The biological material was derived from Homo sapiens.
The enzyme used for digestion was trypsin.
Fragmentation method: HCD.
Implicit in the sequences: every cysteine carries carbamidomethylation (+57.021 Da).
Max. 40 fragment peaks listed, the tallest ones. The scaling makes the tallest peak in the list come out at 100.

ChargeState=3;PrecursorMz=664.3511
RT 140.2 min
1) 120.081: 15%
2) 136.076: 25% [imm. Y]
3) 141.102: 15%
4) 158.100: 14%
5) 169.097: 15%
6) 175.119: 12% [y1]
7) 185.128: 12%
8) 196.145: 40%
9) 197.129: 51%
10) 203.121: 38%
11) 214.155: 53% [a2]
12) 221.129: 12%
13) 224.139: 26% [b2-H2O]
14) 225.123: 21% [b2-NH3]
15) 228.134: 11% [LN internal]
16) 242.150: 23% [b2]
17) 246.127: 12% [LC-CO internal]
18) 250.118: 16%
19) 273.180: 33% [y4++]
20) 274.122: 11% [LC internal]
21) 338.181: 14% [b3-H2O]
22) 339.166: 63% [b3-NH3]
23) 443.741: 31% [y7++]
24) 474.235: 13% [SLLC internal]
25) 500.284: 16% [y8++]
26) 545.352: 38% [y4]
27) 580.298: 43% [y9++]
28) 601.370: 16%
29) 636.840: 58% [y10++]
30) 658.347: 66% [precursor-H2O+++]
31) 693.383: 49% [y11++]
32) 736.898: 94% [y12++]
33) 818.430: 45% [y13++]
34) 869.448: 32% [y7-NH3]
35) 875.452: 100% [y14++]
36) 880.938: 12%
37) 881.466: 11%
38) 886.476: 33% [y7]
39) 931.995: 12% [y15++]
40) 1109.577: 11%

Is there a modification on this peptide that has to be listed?
No modifications to list.

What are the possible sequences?
  QLNYSLLCLPEDIRTR | high

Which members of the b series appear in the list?
b2.

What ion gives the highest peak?
The peak at m/z 875.452 comes from y14++, that is, the last 14 residues (NYSLLCLPEDIRTR), charge 2+.

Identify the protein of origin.
Polyunsaturated fatty acid lipoxygenase ALOX15B (ALOX15B, O15296), residues 448 to 463.

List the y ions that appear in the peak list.
y1, y4, y7, y8, y9, y10, y11, y12, y13, y14 and y15.